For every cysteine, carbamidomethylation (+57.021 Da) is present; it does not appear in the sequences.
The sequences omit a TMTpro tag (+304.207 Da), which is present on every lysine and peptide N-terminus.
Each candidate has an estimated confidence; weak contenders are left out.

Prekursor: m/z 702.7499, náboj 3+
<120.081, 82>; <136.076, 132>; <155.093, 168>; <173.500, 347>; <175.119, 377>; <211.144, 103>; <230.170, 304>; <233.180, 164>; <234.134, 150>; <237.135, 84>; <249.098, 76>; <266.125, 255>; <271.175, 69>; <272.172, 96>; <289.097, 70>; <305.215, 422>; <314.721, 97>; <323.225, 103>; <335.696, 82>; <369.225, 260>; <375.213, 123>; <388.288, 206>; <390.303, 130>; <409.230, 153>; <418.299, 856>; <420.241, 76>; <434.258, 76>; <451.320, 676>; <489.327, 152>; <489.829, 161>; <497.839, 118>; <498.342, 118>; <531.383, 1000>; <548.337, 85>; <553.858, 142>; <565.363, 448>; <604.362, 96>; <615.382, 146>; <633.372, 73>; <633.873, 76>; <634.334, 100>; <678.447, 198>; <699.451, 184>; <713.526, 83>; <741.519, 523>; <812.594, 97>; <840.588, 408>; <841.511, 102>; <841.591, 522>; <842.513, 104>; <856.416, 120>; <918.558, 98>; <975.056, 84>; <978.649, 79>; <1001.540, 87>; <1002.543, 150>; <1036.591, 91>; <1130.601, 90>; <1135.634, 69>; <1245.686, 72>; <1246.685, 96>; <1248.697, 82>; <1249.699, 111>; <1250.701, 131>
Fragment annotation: 451.320 [y1 +K] | 565.363 [y2 +N] | 678.447 [y3 +L] | 841.511 [y4 +Y] | 1001.540 [y5 +C] | 418.299 [b1 +L] | 531.383 [b2 +L] | 741.519 [b4 +PL] | 840.588 [b5 +V] | 489.327 [b6++ +H] | 633.372 [b8++ +QC] | 548.337 [y2-NH3] | 390.303 [a1] | 713.526 [a4] | 812.594 [a5] | 211.144 [internal LP] | 237.135 [internal VH] | 266.125 [internal HQ] | 289.097 [internal QC] | 136.076 [imm. Y] | 305.215 [whole tag] | 489.829 [b6++ isotope] | 633.873 [b8++ isotope] | 842.513 [y4 isotope]
Putative peptide: LLPLVHQCYLNK
Match confidence: 0.99
Monoisotopic mass: 2105.2316 Da; Matched intensity: 53%; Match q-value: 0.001; From protein: Glutaredoxin-2, mitochondrial (Glrx2, Q6AXW1); Residues: 139-150; Organism: Rattus norvegicus; Observed mass: 2105.228 Da; Order not fixed by the main ion series: P3-L4

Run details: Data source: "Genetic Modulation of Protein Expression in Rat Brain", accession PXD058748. The sample originates from Rattus norvegicus. Conditions of this sample: material: whole brain. The peptides result from digestion with trypsin. Peptides were fragmented with HCD and the spectra were recorded on Orbitrap Fusion.